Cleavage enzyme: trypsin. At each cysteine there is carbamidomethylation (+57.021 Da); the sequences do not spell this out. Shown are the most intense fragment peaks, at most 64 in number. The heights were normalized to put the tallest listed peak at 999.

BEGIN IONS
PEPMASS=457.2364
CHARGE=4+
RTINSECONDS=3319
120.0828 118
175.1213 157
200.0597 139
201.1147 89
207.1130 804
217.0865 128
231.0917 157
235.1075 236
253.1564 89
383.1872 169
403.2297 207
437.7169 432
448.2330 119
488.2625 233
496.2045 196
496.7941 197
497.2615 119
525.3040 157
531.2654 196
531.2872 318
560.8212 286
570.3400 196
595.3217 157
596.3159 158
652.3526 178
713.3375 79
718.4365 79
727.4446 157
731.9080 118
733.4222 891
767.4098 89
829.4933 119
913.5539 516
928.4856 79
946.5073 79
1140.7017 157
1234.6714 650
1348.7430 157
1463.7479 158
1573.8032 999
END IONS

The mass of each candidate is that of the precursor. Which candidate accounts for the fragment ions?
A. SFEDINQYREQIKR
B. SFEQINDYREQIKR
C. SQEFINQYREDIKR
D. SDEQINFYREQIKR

(A)

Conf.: 99%
Assigned peaks: 120.0828 (Imm-F) | 175.1213 (y1+) | 207.1130 (a2+) | 235.1075 (b2+) | 448.2330 (internal QYR) | 488.2625 (y11+++) | 496.7941 (y7++) | 531.2872 (y12+++) | 560.8212 (y8++) | 731.9080 (y11++) | 829.4933 (y6+) | 1234.6714 (y9+) | 1573.8032 (y12-H2O+)